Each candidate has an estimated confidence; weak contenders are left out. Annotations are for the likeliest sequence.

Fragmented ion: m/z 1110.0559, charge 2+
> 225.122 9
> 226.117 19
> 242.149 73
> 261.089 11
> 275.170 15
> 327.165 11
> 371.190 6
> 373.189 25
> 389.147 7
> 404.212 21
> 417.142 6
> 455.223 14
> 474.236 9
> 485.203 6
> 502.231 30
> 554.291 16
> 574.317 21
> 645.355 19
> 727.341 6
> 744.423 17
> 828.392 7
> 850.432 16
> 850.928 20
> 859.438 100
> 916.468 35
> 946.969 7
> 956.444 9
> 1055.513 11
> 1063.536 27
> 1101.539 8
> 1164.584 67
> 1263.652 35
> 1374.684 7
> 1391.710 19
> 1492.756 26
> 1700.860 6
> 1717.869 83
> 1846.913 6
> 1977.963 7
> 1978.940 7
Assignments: -
Best match: not identified
Neutral mass: 2218.097 Da

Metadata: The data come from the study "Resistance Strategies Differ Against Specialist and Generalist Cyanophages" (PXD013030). Proteins were cut into peptides with trypsin. The measurements used Q Exactive as the mass spectrometer and HCD for fragmentation.